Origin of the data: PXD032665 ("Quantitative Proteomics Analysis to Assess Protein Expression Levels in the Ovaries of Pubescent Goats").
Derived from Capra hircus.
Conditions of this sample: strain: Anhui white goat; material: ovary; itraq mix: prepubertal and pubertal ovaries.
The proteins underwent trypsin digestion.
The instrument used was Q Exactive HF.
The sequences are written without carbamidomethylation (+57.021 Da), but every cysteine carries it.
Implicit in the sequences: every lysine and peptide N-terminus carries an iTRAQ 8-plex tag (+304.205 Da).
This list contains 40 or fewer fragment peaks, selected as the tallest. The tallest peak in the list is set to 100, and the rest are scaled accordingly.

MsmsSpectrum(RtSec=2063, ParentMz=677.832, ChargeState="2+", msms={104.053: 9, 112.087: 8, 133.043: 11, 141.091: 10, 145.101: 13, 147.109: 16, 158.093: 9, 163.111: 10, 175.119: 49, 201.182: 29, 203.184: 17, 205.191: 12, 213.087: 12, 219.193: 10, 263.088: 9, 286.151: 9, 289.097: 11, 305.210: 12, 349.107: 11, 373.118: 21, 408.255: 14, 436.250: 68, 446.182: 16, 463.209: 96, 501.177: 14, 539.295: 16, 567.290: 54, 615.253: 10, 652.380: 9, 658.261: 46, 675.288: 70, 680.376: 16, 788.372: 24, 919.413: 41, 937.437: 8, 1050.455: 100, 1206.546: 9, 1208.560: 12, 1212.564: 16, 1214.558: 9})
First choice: MMIPDCQR (99%)
Modifications: only the fixed ones; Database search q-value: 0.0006; From protein: Tubulin-specific chaperone A (TBCA, A0A452FI28); Taxon: Capra hircus; Measured neutral mass: 1353.649 Da; Residues the ladder does not order: P4-D5, C6-Q7
Ions assigned: 104.053 imm(M); 112.087 imm(R-NH3); 133.043 imm(C(cam)); 158.093 y1-NH3; 175.119 y1; 213.087 int PD; 286.151 y2-NH3; 289.097 int CQ; 373.118 int PDC; 408.255 a1; 436.250 b1; 446.182 y3-NH3; 463.209 y3; 501.177 int PDCQ; 539.295 a2; 567.290 b2; 652.380 a3; 658.261 y5-NH3; 675.288 y5; 680.376 b3; 788.372 y6; 919.413 y7